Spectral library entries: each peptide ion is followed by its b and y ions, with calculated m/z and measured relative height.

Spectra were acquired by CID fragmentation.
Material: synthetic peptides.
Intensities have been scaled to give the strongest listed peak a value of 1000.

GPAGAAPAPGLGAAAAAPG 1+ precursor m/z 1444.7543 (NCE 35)
593.304, 20 = b8
852.457, 270 = y11
860.462, 80 = b11
917.484, 30 = b12
923.495, 10 = y12
988.521, 80 = b13
1020.547, 220 = y13
1059.558, 120 = b14
1091.584, 80 = y14
1130.595, 270 = b15
1201.632, 1000 = b16
1219.643, 20 = y16
1290.680, 10 = y17

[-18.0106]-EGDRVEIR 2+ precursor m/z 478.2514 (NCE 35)
175.119, 120 = y1
270.132, 10 = b5^2+
284.088, 10 = b3
288.203, 870 = y2
336.711, 330 = y5^2+
417.246, 80 = y3
422.735, 60 = y7^2+
440.189, 50 = b4
516.314, 70 = y4
539.257, 70 = b5
668.300, 1000 = b6
781.384, 120 = b7

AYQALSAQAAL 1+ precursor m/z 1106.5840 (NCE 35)
434.203, 20 = b4
547.287, 30 = b5
560.304, 40 = y6
634.320, 30 = b6
673.388, 70 = y7
705.357, 70 = b7
744.425, 20 = y8
833.415, 120 = b8
872.484, 20 = y9
904.452, 660 = b9
975.489, 1000 = b10

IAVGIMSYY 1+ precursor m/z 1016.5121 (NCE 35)
341.218, 40 = b4
345.145, 30 = y2
432.177, 20 = y3
454.302, 100 = b5
563.217, 100 = y4
585.343, 250 = b6
672.375, 130 = b7
676.301, 60 = y5
733.323, 110 = y6
832.391, 350 = y7
835.438, 1000 = b8
903.428, 20 = y8

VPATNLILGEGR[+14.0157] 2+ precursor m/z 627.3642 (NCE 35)
189.135, 10 = y1
197.128, 20 = b2
246.156, 100 = y2
268.166, 20 = b3
369.213, 30 = b4
375.199, 40 = y3
432.220, 400 = y4
483.256, 50 = b5
493.785, 10 = y9^2+
545.304, 430 = y5
577.830, 1000 = y11^2+
596.340, 140 = b6
658.388, 430 = y6
709.424, 90 = b7
771.472, 160 = y7
822.508, 130 = b8
879.530, 20 = b9
885.515, 180 = y8
986.563, 200 = y9
1008.572, 80 = b10
1057.600, 220 = y10
1065.594, 10 = b11
1154.653, 30 = y11

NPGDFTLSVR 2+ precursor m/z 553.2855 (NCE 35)
175.119, 30 = y1
212.103, 60 = b2
269.124, 20 = b3
274.187, 90 = y2
361.219, 200 = y3
384.151, 80 = b4
419.227, 10 = y7^2+
447.738, 40 = y8^2+
474.303, 220 = y4
496.264, 1000 = y9^2+
531.220, 140 = b5
575.351, 290 = y5
632.267, 40 = b6
722.420, 680 = y6
745.352, 40 = b7
832.384, 20 = b8
837.446, 190 = y7
894.468, 300 = y8
931.452, 10 = b9
991.521, 10 = y9

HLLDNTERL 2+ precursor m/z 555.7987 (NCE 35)
251.150, 490 = b2
288.203, 40 = y2
347.680, 30 = b6^2+
364.234, 50 = b3
417.246, 20 = y3
479.261, 140 = b4
487.269, 20 = y8^2+
490.251, 130 = b8^2+
518.293, 40 = y4
593.304, 10 = b5
632.336, 210 = y5
747.363, 260 = y6
823.394, 20 = b7
860.447, 1000 = y7
973.531, 180 = y8

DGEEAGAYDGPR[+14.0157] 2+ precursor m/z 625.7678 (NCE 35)
189.135, 20 = y1
286.187, 40 = y2
302.098, 110 = b3
343.209, 490 = y3
375.182, 10 = y7^2+
431.141, 160 = b4
458.236, 230 = y4
475.222, 30 = y9^2+
502.178, 400 = b5
539.744, 60 = y10^2+
559.199, 130 = b6
568.254, 50 = y11^2+
621.299, 80 = y5
692.336, 190 = y6
749.358, 1000 = y7
793.300, 150 = b8
820.395, 440 = y8
908.327, 170 = b9
949.437, 200 = y9
965.348, 40 = b10
1062.401, 10 = b11

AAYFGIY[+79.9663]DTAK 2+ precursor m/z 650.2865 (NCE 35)
306.145, 240 = b3
319.198, 20 = y3
434.225, 40 = y4
453.213, 140 = b4
497.718, 200 = y8^2+
510.235, 80 = b5
579.249, 930 = y9^2+
614.768, 40 = y10^2+
623.319, 200 = b6
677.254, 440 = y5
790.338, 170 = y6
847.360, 1000 = y7
866.348, 30 = b7
981.375, 10 = b8
994.428, 360 = y8
1082.423, 10 = b9
1153.460, 20 = b10
1157.491, 20 = y9

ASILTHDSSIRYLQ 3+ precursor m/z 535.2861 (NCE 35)
159.076, 20 = b2
260.160, 20 = y2
272.160, 40 = b3
346.708, 30 = y5^2+
385.245, 40 = b4
390.224, 30 = y6^2+
413.209, 40 = b8^2+
423.224, 30 = y3
433.740, 30 = y7^2+
456.725, 50 = b9^2+
486.292, 30 = b5
491.254, 10 = y8^2+
513.267, 50 = b10^2+
559.783, 20 = y9^2+
579.325, 130 = y4
591.317, 120 = b11^2+
610.307, 330 = y10^2+
666.849, 670 = y11^2+
672.849, 120 = b12^2+
692.409, 70 = y5
723.391, 720 = y12^2+
729.391, 1000 = b13^2+
738.378, 30 = b7
766.907, 120 = y13^2+
779.441, 40 = y6
825.410, 10 = b8
912.442, 20 = b9

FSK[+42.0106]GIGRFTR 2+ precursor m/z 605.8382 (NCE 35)
175.119, 190 = y1
235.108, 70 = b2
276.167, 220 = y2
288.163, 160 = b5^2+
316.674, 20 = b6^2+
318.682, 120 = y5^2+
375.224, 110 = y6^2+
394.724, 30 = b7^2+
403.735, 250 = y7^2+
405.213, 320 = b3
423.235, 470 = y3
462.235, 380 = b4
468.259, 70 = b8^2+
488.788, 520 = y8^2+
518.782, 150 = b9^2+
532.304, 370 = y9^2+
575.319, 480 = b5
579.336, 220 = y4
632.340, 50 = b6
636.358, 150 = y5
749.442, 50 = y6
788.441, 420 = b7
806.463, 210 = y7
935.510, 220 = b8
976.569, 50 = y8
1036.557, 1000 = b9
1063.601, 90 = y9

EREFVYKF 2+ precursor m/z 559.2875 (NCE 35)
166.086, 60 = y1
286.151, 20 = b2
294.181, 160 = y2
412.701, 160 = b6^2+
415.194, 40 = b3
457.245, 110 = y3
476.748, 260 = b7^2+
494.766, 180 = y7^2+
661.330, 520 = b5
703.381, 30 = y5
824.394, 1000 = b6
832.424, 20 = y6
952.489, 170 = b7

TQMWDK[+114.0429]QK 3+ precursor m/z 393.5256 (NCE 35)
147.113, 50 = y1
230.114, 460 = b2
259.158, 140 = y3^2+
275.171, 190 = y2
316.672, 80 = y4^2+
361.154, 130 = b3
409.711, 170 = y5^2+
452.703, 90 = b6^2+
475.232, 1000 = y6^2+
516.732, 50 = b7^2+
517.309, 160 = y3
539.261, 60 = y7^2+
547.233, 60 = b4
632.336, 120 = y4
662.260, 90 = b5
818.416, 20 = y5